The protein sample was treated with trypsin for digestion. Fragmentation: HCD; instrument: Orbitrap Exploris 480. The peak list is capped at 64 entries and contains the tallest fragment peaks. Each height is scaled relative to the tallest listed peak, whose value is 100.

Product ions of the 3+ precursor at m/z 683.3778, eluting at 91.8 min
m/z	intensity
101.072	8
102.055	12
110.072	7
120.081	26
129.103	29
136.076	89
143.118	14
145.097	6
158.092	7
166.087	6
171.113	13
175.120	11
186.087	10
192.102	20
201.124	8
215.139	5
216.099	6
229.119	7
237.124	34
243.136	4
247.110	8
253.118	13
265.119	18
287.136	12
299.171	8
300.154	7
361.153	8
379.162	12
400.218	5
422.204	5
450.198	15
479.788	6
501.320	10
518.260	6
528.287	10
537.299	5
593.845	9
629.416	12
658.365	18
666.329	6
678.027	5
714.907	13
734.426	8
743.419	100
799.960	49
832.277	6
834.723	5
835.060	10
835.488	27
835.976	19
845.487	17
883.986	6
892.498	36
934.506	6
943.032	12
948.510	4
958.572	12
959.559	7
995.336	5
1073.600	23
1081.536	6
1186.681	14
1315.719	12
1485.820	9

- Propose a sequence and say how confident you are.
  YTNALGLELDLTDKGLGVR
ID confidence: 99%
Runners-up: none

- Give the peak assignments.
  y1+	175.12
y5+	501.32
y6+	629.42
y8+	845.49
y9+	958.57
y9++	479.79
y10+	1073.60
y10++	537.30
y11+	1186.68
y11++	593.85
y12+	1315.72
y12++	658.37
y13++	714.91
y14+	1485.82
y14++	743.42
y15++	799.96
y16++	835.49
y17++	892.50
y18++	943.03
b2+	265.12
b3+	379.16
b4+	450.20
y1-NH3+	158.09
y17-NH3++	883.99
y18-NH3++	934.51
b2-H2O+	247.11
b3-H2O+	361.15
a2+	237.12
a4+	422.20
LG-CO internal	143.12
LG internal	171.11
NA internal	186.09
LD-CO internal	201.12
LT internal	215.14
TN internal	216.10
LD internal	229.12
LE internal	243.14
TNA internal	287.14
NAL internal	299.17
GLE internal	300.15
TNAL internal	400.22
imm E	102.06
imm Y	136.08

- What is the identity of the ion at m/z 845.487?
  The signal at m/z 845.487 is annotated y8+: the last 8 residues (TDKGLGVR), charge 1+.

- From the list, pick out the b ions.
  b2, b3 and b4.